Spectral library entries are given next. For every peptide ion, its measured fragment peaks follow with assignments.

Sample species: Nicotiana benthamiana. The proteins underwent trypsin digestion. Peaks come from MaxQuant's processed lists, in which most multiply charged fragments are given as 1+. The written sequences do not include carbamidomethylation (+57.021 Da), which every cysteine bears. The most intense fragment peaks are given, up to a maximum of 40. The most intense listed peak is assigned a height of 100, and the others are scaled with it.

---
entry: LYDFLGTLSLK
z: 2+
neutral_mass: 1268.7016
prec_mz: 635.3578
msms:
  - [120.08, 6, "immonium F"]
  - [129.10, 3, "y(1)-H2O"]
  - [130.09, 2, "y(1)-NH3"]
  - [136.08, 59, "immonium Y"]
  - [147.11, 6, "y(1)"]
  - [233.16, 2, "int. FL-CO"]
  - [235.11, 3, "int. DF-CO"]
  - [249.16, 74, "a(2)"]
  - [260.20, 4, "y(2)"]
  - [261.16, 2, "int. FL"]
  - [263.10, 4, "int. DF"]
  - [277.15, 18, "b(2)"]
  - [279.10, 6, "int. YD"]
  - [341.18, 2]
  - [347.23, 12, "y(3)"]
  - [359.19, 2, "int. GTLS"]
  - [376.19, 5, "int. DFL"]
  - [392.18, 27, "b(3)"]
  - [426.16, 6, "int. YDF"]
  - [436.26, 2]
  - [454.27, 3]
  - [460.31, 6, "y(4)"]
  - [472.28, 1]
  - [489.27, 1]
  - [511.26, 6, "a(4)"]
  - [516.24, 2]
  - [534.25, 2]
  - [539.25, 4, "b(4)"]
  - [561.36, 5, "y(5)"]
  - [618.38, 46, "y(6)"]
  - [629.33, 3]
  - [647.34, 1]
  - [716.36, 3]
  - [731.47, 29, "y(7)"]
  - [734.37, 2]
  - [878.53, 29, "y(8)"]
  - [975.55, 8, "y(9)-H2O"]
  - [993.56, 100, "y(9)"]
  - [1138.62, 2, "y(10)-H2O"]
  - [1156.62, 27, "y(10)"]
P(correct): 0.99

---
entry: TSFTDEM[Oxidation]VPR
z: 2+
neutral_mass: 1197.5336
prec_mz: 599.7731
msms:
  - [120.08, 100, "immonium F"]
  - [129.10, 6]
  - [147.11, 9]
  - [161.09, 6, "a(2)"]
  - [162.09, 5]
  - [169.10, 8]
  - [175.12, 5, "y(1)"]
  - [204.13, 7]
  - [207.11, 27]
  - [228.13, 5]
  - [235.11, 14]
  - [260.20, 9]
  - [272.17, 7, "y(2)"]
  - [319.16, 22]
  - [332.12, 9]
  - [341.22, 5]
  - [350.13, 15]
  - [397.21, 25]
  - [432.24, 14]
  - [462.26, 8]
  - [582.32, 19]
  - [590.32, 15]
  - [689.38, 5]
  - [690.39, 9]
  - [762.34, 10, "y(6)"]
  - [776.41, 10]
  - [777.42, 24]
  - [799.39, 5, "y(7)-CH4SO"]
  - [847.45, 5]
  - [848.45, 14]
  - [863.39, 15, "y(7)"]
  - [886.41, 6]
  - [946.46, 5, "y(8)-CH4SO"]
  - [962.48, 7]
  - [963.48, 37]
  - [985.48, 5]
  - [1010.46, 8, "y(8)"]
  - [1032.50, 5]
  - [1050.51, 34]
  - [1197.58, 12]
P(correct): 0.99

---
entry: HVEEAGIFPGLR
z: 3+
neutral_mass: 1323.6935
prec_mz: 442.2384
msms:
  - [110.07, 18, "immonium H"]
  - [120.08, 100, "immonium F"]
  - [129.10, 13]
  - [130.09, 4]
  - [136.08, 4]
  - [143.12, 4]
  - [147.11, 11]
  - [169.13, 5]
  - [173.13, 4]
  - [175.12, 15, "y(1)"]
  - [187.14, 5]
  - [197.13, 7]
  - [209.14, 5, "a(2)"]
  - [214.15, 4]
  - [221.64, 31, "y(4)++"]
  - [237.13, 11, "b(2)"]
  - [260.20, 4]
  - [268.17, 6, "int. PGL"]
  - [288.20, 8, "y(2)"]
  - [294.18, 6]
  - [345.22, 12, "y(3)"]
  - [401.29, 7]
  - [425.25, 9, "y(4)-NH3"]
  - [473.28, 9]
  - [495.22, 9, "b(4)"]
  - [500.35, 7]
  - [545.36, 6]
  - [566.26, 4, "b(5)"]
  - [571.39, 5]
  - [589.35, 40, "y(5)"]
  - [595.28, 4, "a(6)"]
  - [615.38, 7]
  - [623.28, 56, "b(6)"]
  - [642.43, 14]
  - [673.40, 6]
  - [708.37, 15, "a(7)"]
  - [736.36, 33, "b(7)"]
  - [769.48, 6]
  - [865.57, 15]
  - [1323.63, 7]
P(correct): 0.99